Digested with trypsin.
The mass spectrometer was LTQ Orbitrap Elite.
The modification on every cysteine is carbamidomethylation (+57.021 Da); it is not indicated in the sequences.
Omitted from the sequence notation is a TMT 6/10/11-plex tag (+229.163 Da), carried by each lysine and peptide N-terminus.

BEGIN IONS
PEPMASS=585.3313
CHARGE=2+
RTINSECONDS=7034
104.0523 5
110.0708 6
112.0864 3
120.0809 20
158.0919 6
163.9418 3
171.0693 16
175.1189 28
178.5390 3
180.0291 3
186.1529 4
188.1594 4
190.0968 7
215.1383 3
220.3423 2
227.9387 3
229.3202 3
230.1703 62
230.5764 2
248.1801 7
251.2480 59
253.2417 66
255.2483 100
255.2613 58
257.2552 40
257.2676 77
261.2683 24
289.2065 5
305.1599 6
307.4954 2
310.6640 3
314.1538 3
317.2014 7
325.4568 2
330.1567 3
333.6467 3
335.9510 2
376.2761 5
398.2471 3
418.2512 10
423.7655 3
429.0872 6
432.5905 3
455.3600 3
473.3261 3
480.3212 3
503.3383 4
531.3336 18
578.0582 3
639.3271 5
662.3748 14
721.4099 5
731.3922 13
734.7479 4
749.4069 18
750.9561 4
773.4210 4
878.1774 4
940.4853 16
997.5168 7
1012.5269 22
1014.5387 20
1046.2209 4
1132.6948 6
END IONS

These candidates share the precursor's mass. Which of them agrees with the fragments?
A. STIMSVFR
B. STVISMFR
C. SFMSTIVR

Choice A, STIMSVFR.

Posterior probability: 98%
Assignments: 104.0523 Imm-M, 112.0864 Imm-R-NH3, 120.0809 Imm-F, 158.0919 y_1-NH3, 175.1189 y_1, 230.1703 intact tag, 289.2065 a_1, 305.1599 y_2-NH3, 317.2014 b_1, 418.2512 b_2, 503.3383 a_3, 531.3336 b_3, 639.3271 y_5, 662.3748 b_4, 721.4099 a_5, 731.3922 b_5-H2O, 749.4069 b_5